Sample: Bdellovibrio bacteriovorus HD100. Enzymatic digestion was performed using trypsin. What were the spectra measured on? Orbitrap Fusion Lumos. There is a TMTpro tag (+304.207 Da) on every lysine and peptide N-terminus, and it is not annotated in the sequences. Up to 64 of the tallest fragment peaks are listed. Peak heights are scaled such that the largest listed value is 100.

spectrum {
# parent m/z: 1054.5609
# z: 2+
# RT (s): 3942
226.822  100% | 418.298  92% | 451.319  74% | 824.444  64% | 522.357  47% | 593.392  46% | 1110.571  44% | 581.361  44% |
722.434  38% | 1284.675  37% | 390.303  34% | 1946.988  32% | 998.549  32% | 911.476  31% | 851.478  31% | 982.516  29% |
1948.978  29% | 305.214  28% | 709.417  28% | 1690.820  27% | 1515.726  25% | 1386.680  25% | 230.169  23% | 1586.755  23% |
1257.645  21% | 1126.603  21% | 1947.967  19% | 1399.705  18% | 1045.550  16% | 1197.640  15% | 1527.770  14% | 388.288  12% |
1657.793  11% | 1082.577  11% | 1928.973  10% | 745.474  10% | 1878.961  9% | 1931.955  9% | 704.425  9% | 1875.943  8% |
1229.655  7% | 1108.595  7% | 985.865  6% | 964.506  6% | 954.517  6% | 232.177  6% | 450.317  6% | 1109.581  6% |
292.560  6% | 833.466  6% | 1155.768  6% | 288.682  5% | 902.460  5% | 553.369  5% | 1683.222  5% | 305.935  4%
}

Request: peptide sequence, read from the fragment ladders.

The precursor ion (m/z 1054.5609, charge 2+) has a neutral mass of 2107.107 Da.

Series: y; read from: C-terminus; start: water plus a proton (19.018):
y1 451.319: +432.301 = K(+304.21)
y2 522.357: +71.038 = A
y3 593.392: +71.035 = A
y4 722.434: +129.042 = E
y5 851.478: +129.044 = E
y6 998.549: +147.071 = F
y7 1126.603: +128.054 = Q
y8 1197.640: +71.037 = A
y9 1284.675: +87.035 = S
y10 1399.705: +115.030 = D
y11 1527.770: +128.065 = Q
y12 1690.820: +163.050 = Y
Spacing between the final y ion and MH+: 417.29 = L/I with the terminal +304.21

For the b series, read from the N-terminus and start from a proton (1.007):
b1 418.298: +417.291 = L/I with the terminal +304.21
b2 581.361: +163.063 = Y
b3 709.417: +128.056 = Q
b4 824.444: +115.027 = D
b5 911.476: +87.032 = S
b6 982.516: +71.040 = A
b7 1110.571: +128.055 = Q
b8 1257.645: +147.074 = F
b9 1386.680: +129.035 = E
b10 1515.726: +129.046 = E
b11 1586.755: +71.029 = A
b12 1657.793: +71.038 = A
From the last b ion to the whole peptide (MH+, less water): 432.31 = K(+304.21)

Peptide matched to the spectrum: LYQDSAQFEEAAK, computed mass 2107.108 Da. Telling L from I takes more than these masses.

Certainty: 0.99
Labelled peaks: 305.21 [intact tag], 390.30 [a1], 418.30 [b1], 451.32 [y1], 522.36 [y2], 553.37 [a2], 581.36 [b2], 593.39 [y3], 704.43 [y4-H2O], 709.42 [b3], 722.43 [y4], 824.44 [b4], 833.47 [y5-H2O], 851.48 [y5], 911.48 [b5], 954.52 [a6], 964.51 [b6-H2O], 982.52 [b6], 998.55 [y6], 1045.55 [prec-H2O++], 1082.58 [a7], 1108.60 [y7-H2O], 1109.58 [y7-NH3], 1110.57 [b7], 1126.60 [y7], 1197.64 [y8], 1257.65 [b8], 1284.68 [y9], 1386.68 [b9], 1399.71 [y10], 1515.73 [b10], 1527.77 [y11], 1586.76 [b11], 1657.79 [b12], 1690.82 [y12]